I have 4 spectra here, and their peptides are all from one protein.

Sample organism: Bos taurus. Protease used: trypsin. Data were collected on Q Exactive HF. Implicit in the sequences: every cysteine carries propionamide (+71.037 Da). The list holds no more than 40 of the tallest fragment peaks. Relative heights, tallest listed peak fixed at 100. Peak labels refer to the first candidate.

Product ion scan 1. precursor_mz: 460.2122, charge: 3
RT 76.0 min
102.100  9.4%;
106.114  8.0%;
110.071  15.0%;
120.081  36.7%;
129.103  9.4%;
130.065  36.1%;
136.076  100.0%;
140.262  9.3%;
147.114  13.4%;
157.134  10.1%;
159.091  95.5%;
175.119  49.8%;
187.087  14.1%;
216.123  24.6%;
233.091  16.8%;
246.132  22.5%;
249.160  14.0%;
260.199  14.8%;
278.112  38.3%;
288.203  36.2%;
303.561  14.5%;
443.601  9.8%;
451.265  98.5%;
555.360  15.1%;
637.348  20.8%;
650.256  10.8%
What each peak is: 136.076 -> immonium Y | 159.091 -> immonium W | 175.119 -> y1+ | 278.112 -> b2+ | 288.203 -> y2+ | 451.265 -> y3+ | 637.348 -> y4+
Candidate sequences:
  YNYDWWYLR - 0.99

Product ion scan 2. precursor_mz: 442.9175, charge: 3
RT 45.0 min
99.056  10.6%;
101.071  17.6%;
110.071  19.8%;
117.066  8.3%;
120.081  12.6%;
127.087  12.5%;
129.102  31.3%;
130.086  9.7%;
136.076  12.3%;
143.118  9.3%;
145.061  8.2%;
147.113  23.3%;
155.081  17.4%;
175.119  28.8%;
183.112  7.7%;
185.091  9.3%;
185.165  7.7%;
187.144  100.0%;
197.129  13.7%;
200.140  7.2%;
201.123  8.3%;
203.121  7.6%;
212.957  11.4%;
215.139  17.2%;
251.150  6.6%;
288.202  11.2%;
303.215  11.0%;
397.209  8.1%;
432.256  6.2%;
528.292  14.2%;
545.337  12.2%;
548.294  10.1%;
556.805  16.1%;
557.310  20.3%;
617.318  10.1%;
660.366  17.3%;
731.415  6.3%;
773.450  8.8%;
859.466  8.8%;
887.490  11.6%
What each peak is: 127.087 -> internal GP-CO | 155.081 -> internal GP | 175.119 -> y1+ | 187.144 -> a2+ | 197.129 -> b2-H2O+ | 215.139 -> b2+ | 303.215 -> y2+ | 432.256 -> y3+ | 528.292 -> y9++ | 545.337 -> y4+ | 548.294 -> y10-NH3++ | 556.805 -> y10++ | 557.310 -> y10++ isotope | 660.366 -> y5+ | 773.450 -> y6+ | 887.490 -> y7+
Candidate sequences:
  TLGPANLDLEKR - 0.99

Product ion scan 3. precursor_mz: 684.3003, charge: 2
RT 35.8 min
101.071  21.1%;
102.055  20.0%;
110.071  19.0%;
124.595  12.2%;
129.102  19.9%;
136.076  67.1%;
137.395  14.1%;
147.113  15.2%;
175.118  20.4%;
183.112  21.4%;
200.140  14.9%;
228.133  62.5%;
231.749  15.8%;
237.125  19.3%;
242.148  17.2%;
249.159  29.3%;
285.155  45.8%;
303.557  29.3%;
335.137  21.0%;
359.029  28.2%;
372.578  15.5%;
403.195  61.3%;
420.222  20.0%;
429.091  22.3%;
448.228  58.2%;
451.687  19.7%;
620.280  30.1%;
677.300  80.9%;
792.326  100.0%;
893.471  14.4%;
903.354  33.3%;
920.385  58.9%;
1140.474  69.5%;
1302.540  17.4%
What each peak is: 101.071 -> immonium Q | 136.076 -> immonium Y | 175.118 -> y1+ | 200.140 -> a2+ | 228.133 -> b2+ | 285.155 -> b3+ | 335.137 -> internal NGY | 451.687 -> y8-H2O++ | 620.280 -> y5+ | 677.300 -> y6+ | 792.326 -> y7+ | 903.354 -> b9-NH3+ | 920.385 -> b9+ | 1140.474 -> y10+
Candidate sequences:
  LNGYQDGGDSWR - 0.99

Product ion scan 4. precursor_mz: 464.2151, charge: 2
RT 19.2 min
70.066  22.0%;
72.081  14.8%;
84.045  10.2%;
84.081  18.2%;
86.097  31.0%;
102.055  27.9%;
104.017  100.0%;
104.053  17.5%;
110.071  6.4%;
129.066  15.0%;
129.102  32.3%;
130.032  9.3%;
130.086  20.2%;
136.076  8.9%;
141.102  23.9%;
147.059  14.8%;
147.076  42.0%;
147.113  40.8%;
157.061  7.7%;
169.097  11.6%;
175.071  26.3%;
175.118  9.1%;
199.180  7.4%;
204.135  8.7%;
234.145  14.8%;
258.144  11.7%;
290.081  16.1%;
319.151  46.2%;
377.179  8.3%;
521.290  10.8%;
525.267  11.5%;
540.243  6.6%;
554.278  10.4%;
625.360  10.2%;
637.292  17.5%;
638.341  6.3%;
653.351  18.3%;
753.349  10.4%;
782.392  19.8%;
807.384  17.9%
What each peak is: 84.045 -> immonium Q-NH3 | 84.081 -> immonium K-NH3 | 86.097 -> immonium L/I | 129.102 -> y1-H2O+ | 130.086 -> y1-NH3+ | 136.076 -> immonium Y | 147.059 -> a1+ | 147.113 -> y1+ | 234.145 -> y2+ | 290.081 -> b2+ | 525.267 -> y4+
Candidate sequences:
  CDIYQSK - 0.95

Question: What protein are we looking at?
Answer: Angiotensin-converting enzyme (ACE, P12820).

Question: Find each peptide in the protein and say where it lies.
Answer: TLGPANLDLEKR (126-137), YNYDWWYLR (488-496), LNGYQDGGDSWR (815-826), CDIYQSK (1155-1161).

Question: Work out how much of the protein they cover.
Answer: Residues covered: 40; residues in the protein: 1306; coverage: 3%.